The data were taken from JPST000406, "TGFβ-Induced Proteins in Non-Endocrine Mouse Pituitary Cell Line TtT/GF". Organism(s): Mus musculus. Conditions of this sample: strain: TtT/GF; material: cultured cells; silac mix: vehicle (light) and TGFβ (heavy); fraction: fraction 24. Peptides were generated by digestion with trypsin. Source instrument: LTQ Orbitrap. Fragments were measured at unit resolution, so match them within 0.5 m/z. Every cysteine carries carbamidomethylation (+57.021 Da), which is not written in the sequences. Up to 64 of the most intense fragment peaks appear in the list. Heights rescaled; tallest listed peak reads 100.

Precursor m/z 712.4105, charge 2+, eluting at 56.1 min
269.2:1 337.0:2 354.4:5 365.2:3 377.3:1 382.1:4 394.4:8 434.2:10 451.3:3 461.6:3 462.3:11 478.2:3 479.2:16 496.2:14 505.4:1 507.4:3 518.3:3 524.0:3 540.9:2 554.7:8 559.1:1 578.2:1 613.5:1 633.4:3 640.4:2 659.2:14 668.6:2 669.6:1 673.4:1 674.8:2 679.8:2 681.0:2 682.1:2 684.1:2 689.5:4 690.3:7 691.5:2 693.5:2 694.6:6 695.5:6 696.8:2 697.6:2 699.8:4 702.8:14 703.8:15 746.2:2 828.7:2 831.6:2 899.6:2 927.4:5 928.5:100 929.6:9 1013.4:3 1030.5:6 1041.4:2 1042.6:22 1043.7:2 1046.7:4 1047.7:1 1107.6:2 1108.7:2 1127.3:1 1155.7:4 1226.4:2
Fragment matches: 394.4 is y3 +NVR(+6.02); 507.4 is y4 +I; 831.6 is y7 +NPL; 928.5 is y8 +P; 1042.6 is y9 +N; 1155.7 is y10 +L; 382.1 is b4; 496.2 is b5 +N; 1030.5 is b10; 365.2 is b4-NH3; 478.2 is b5-H2O; 479.2 is b5-NH3; 690.3 is b7-NH3; 1013.4 is b10-NH3; 691.5 is b7-NH3 isotope; 929.6 is y8 isotope; 1043.7 is y9 isotope
Interpretation: GPNLNPNPLINVR(+6.02)
ID confidence: firm, 99%
PTMs: a heavy SILAC label on R13; Elemental formula: C56[13C]6H104N20O18; Theoretical neutral mass: 1422.8039 Da; Mass error: +1.8 ppm; Intensity explained: 55%; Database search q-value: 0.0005; Observed mass: 1422.806 Da